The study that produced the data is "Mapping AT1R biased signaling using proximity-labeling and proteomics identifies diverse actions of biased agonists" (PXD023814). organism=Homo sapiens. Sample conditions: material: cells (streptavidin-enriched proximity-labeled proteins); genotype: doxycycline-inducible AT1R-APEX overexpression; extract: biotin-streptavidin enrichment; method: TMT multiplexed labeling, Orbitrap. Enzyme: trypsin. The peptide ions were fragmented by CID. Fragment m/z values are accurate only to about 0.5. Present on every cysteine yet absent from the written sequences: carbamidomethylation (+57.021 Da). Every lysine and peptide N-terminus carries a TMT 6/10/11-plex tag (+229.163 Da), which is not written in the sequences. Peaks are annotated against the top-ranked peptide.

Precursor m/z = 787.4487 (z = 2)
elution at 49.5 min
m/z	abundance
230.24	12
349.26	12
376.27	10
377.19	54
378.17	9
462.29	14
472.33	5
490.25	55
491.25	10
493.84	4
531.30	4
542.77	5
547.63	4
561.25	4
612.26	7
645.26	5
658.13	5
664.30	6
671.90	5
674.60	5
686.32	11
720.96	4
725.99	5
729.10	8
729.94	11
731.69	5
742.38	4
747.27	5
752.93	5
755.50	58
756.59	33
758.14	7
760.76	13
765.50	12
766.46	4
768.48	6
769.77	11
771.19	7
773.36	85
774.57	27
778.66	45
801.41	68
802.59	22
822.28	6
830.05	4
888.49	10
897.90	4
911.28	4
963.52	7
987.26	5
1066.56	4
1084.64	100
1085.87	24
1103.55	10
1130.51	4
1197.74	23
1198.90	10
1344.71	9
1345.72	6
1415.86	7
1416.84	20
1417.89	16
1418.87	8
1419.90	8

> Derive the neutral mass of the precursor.
The calculation (m/z − 1.00728) × 2 returns 1572.883 Da.

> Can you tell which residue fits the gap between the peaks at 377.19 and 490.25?
With a residue mass of 113.08, leucine or isoleucine (L/I) matches the gap of 113.06.

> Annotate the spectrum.
1084.64 is y11, 773.36 is y8, 801.41 is b5, 490.25 is b2, 377.19 is b1, 778.66 is precursor-H2O^2, 1197.74 is y12, 802.59 is b5 isotope, 462.29 is a2, 349.26 is a1, 686.32 is b4, 1198.90 is y12 isotope, 888.49 is y9, 491.25 is b2 isotope, 378.17 is b1 isotope, 472.33 is b2-H2O, 542.77 is y11^2, 645.26 is y7, 531.30 is y5, 1066.56 is y11-H2O, 1130.51 is b9

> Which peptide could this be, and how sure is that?
FLPVDQGGSLVGR
Estimated confidence: secure, 99%

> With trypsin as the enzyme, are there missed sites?
No site was missed.

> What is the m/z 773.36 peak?
m/z 773.36 = y8; the last 8 residues (QGGSLVGR), charge 1+.

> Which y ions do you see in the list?
y5, y7, y8, y9, y11 and y12.

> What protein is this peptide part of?
Desmoglein-2 (DSG2, Q14126), residues 672 to 684.